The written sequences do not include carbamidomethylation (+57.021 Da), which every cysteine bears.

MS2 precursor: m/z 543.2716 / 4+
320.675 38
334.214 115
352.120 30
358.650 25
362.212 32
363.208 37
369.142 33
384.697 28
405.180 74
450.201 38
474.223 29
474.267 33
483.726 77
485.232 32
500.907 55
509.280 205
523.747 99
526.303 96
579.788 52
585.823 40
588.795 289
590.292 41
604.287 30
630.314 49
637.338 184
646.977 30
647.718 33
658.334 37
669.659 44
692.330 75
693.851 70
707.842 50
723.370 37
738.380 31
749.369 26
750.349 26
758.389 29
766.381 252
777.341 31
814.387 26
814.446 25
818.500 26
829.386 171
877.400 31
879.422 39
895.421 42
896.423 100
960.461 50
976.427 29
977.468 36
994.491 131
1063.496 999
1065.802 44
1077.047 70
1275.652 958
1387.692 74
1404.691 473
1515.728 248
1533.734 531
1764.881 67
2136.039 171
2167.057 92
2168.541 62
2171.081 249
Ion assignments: 692.330 y5, 829.386 y6 +H, 483.726 y7(2+) +H, 1063.496 y8 +P, 588.795 y9(2+) +I, 1275.652 y10 +V, 1404.691 y11 +E, 1533.734 y12 +E, 362.212 b2 +K(+86.04)F, 509.280 b3 +F, 637.338 b4 +Q, 766.381 b5 +E, 895.421 b6 +E, 994.491 b7 +V, 523.747 y8-NH3(2+), 579.788 y9-H2O(2+), 693.851 y11-H2O(2+), 1515.728 y12-H2O, 896.423 y14-NH3(2+), 877.400 b6-H2O, 977.468 b7-NH3, 334.214 a2, 738.380 a5, 405.180 FQE internal
Best candidate: K(+86.04)FFQEEVIPHHTEWEK (0.90)
Elemental formula: C102H144N24O29
Calculated monoisotopic mass: 2169.0531 Da
Precursor error: +1.9 ppm
Matched intensity: 72%
Bond coverage: 10 of 15
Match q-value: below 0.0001
From protein: Long-chain specific acyl-CoA dehydrogenase, mitochondrial (Acadl, P51174)
Position in protein: 66-81
Species: Mus musculus
Observed mass: 2169.057 Da
Order not shown by the fragments: K1-F2, T12-K16

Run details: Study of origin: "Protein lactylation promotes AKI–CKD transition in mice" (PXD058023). Organism(s): Mus musculus. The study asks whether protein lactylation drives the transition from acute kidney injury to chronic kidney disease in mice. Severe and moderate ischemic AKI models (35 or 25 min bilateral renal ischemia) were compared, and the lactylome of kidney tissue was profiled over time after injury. The sample: material: kidney. The digest was prepared with trypsin. The measurements were made on timsTOF Pro. The peak lists were processed by MaxQuant, which moves fragments of known charge to their 1+ m/z.